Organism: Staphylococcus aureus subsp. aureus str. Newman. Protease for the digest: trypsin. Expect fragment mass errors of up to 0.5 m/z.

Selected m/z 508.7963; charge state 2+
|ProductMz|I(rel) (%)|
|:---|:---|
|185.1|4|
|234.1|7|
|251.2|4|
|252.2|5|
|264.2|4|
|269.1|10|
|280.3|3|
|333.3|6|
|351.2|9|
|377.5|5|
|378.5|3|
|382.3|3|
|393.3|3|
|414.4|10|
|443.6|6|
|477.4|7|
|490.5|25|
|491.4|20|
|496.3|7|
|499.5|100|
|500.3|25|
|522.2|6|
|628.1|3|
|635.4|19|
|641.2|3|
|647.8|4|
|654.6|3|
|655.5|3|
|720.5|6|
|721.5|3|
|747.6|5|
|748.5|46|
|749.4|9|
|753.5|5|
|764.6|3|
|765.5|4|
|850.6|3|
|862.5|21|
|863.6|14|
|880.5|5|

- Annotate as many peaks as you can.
  269.1  y2+
382.3  y3+
753.5  y6+
850.6  y7+
264.2  b2+
393.3  b3+
522.2  b4+
635.4  b5+
748.5  b6+
862.5  b7+
251.2  y2-H2O+
252.2  y2-NH3+
720.5  a6+
499.5  prec-H2O++
749.4  b6+ M+1
863.6  b7+ M+1

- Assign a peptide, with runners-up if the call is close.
  R(+10)PEELINK(+8)
Posterior probability: 99%

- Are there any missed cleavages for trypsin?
  No, none.

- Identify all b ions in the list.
  b2, b3, b4, b5, b6 and b7.

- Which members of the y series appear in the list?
  y2, y3, y6 and y7.

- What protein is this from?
  Fructose specific permease (fruA, A0A0H3K6P9), residues 266 to 273.